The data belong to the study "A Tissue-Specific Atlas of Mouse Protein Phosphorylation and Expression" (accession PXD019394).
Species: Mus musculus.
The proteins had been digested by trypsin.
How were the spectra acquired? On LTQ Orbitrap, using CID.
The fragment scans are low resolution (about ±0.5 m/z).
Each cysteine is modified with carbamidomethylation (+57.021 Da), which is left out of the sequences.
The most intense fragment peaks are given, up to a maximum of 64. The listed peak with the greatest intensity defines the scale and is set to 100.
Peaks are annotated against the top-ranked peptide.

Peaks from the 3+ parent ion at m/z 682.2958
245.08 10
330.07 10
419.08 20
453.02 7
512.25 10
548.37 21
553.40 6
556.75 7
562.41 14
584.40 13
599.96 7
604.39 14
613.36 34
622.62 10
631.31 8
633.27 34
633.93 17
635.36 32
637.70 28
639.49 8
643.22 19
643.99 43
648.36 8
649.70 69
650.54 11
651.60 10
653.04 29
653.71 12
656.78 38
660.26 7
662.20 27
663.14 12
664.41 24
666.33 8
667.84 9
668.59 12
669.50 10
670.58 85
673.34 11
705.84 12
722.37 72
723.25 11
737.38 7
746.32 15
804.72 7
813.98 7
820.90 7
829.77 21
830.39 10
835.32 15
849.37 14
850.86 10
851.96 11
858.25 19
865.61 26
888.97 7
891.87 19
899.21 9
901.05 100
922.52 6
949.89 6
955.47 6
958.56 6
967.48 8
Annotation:
| m/z | ion |
|---|---|
| 245.08 | b2+ |
| 419.08 | y4+ |
| 548.37 | y5+ |
| 556.75 | b12-H3PO4++ |
| 562.41 | b11++ |
| 613.36 | b13-H3PO4++ |
| 633.93 | y12++ |
| 635.36 | y6+ |
| 643.99 | y19+++ |
| 649.70 | precursor-H3PO4+++ |
| 656.78 | b14-H3PO4++ |
| 662.20 | b13++ |
| 705.84 | b14++ |
| 722.37 | y7+ |
| 723.25 | y7+ 13C |
| 737.38 | y15-H2O++ |
| 746.32 | y15++ |
| 813.98 | b16++ |
| 820.90 | y16-H2O++ |
| 829.77 | y16++ |
| 835.32 | y8+ |
| 851.96 | y18-H3PO4++ |
| 865.61 | y17++ |
| 901.05 | y18++ or b19-H3PO4++ |
| 922.52 | y9+ |
| 949.89 | b19++ |
Top hit: DEAAS[Phospho]PGAKDTSLSSEGNTK, 99%
Modified residues: phosphorylation on S5
Elemental formula: C78H130N23O39P
Error: +1.1 ppm
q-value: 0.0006
Taxon: Mus musculus
Order not shown by the fragments: P6-A8, K9-T11, G17-T19